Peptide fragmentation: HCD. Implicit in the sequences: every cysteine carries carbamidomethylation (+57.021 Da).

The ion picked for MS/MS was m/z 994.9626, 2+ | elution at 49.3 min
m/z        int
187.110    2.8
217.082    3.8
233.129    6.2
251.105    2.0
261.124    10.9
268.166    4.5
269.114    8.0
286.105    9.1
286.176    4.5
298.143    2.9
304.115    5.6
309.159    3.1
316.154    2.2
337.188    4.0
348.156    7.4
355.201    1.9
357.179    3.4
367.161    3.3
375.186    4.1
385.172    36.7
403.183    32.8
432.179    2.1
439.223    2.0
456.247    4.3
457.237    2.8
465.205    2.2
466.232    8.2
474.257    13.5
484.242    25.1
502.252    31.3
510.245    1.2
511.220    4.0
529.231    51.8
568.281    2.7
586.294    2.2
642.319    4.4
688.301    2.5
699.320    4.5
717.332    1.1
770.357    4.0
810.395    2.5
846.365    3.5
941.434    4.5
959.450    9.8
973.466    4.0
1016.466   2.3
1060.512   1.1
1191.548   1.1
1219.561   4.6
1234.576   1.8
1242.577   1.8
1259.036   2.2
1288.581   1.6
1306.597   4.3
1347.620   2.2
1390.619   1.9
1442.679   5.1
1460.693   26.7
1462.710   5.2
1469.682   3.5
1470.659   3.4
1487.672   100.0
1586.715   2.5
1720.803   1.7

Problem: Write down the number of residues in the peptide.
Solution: It has 18 residues.

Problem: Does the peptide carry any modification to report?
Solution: No modification to report.

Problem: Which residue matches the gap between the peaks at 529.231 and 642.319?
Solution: The gap is 113.088, which matches leucine or isoleucine (L/I), residue mass 113.084.

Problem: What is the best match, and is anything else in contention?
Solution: SESVVPPNYSEGTLPYSY (very high, 99%)

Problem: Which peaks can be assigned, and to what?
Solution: internal-SV at 187.11 | b2 at 217.08 | internal-PY-CO at 233.13 | y2-H2O at 251.11 | internal-PY at 261.12 | internal-SVV-H2O at 268.17 | y2 at 269.11 | b3-H2O at 286.11 | internal-SVV at 286.18 | internal-ESV-H2O at 298.14 | b3 at 304.12 | internal-PPN at 309.16 | internal-ESV at 316.15 | internal-PYS at 348.16 | a4 at 375.19 | b4-H2O at 385.17 | b4 at 403.18 | y3 at 432.18 | a5 at 474.26 | b5-H2O at 484.24 | b5 at 502.25 | y4-H2O at 511.22 | y4 at 529.23 | y5 at 642.32 | b8 at 810.40 | b9 at 973.47 | y9 at 1016.47 | b13 at 1347.62 | y12 at 1390.62 | b14-H2O at 1442.68 | b14 at 1460.69 | y13-NH3 at 1470.66 | y13 at 1487.67 | b16 at 1720.80

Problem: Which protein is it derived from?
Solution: Protocadherin gamma-B4 (PCDHGB4, Q9UN71), residues 733 to 750.

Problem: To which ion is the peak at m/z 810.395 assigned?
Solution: m/z 810.395 is identified as b8, representing the first 8 residues (SESVVPPN), charge 1+.